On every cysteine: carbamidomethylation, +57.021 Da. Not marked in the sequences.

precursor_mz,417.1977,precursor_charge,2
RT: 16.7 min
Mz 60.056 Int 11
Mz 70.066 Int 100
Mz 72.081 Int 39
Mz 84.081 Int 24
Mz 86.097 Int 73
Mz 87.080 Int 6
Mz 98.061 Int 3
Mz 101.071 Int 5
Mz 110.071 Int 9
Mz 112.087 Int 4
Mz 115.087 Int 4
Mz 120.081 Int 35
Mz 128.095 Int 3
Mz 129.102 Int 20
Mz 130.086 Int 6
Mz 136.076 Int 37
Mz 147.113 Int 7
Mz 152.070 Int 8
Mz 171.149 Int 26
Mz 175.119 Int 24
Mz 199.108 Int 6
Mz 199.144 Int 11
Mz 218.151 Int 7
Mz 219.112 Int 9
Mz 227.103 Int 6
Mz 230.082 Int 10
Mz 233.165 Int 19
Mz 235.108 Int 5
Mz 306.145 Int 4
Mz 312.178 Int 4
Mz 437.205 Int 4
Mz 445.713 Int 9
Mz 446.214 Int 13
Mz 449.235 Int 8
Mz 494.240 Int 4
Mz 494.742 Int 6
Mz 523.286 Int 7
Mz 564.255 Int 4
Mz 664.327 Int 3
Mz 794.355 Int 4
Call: YM(ox)AAYAK [probable]
Elemental formula: C38H56N8O11S
Precursor error: +2.3 ppm
Intensity explained: 18%
Backbone bonds with an ion: 3 of 6
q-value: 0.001
Protein's organism: Anaerostipes caccae
Measured neutral mass: 832.381 Da
Labelled peaks:
Mz 60.056 Int 11 <none>
Mz 70.066 Int 100 <none>
Mz 72.081 Int 39 <none>
Mz 84.081 Int 24 <imm. K-NH3>
Mz 86.097 Int 73 <none>
Mz 87.080 Int 6 <none>
Mz 98.061 Int 3 <none>
Mz 101.071 Int 5 <none>
Mz 110.071 Int 9 <none>
Mz 112.087 Int 4 <none>
Mz 115.087 Int 4 <none>
Mz 120.081 Int 35 <none>
Mz 128.095 Int 3 <none>
Mz 129.102 Int 20 <y1-H2O>
Mz 130.086 Int 6 <y1-NH3>
Mz 136.076 Int 37 <imm. Y>
Mz 147.113 Int 7 <y1>
Mz 152.070 Int 8 <none>
Mz 171.149 Int 26 <none>
Mz 175.119 Int 24 <none>
Mz 199.108 Int 6 <none>
Mz 199.144 Int 11 <none>
Mz 218.151 Int 7 <y2>
Mz 219.112 Int 9 <none>
Mz 227.103 Int 6 <none>
Mz 230.082 Int 10 <none>
Mz 233.165 Int 19 <none>
Mz 235.108 Int 5 <none>
Mz 306.145 Int 4 <none>
Mz 312.178 Int 4 <none>
Mz 437.205 Int 4 <none>
Mz 445.713 Int 9 <none>
Mz 446.214 Int 13 <none>
Mz 449.235 Int 8 <none>
Mz 494.240 Int 4 <none>
Mz 494.742 Int 6 <none>
Mz 523.286 Int 7 <y5>
Mz 564.255 Int 4 <none>
Mz 664.327 Int 3 <none>
Mz 794.355 Int 4 <none>

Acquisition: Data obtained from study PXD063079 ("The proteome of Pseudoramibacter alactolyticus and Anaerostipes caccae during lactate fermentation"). The study's record names Anaerostipes caccae and Pseudoramibacter alactolyticus. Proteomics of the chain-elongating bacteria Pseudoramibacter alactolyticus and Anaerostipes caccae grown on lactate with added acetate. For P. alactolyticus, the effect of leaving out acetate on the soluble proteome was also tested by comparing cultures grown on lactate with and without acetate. Digestion protease: trypsin. Instrument: Q Exactive (fragmentation by HCD).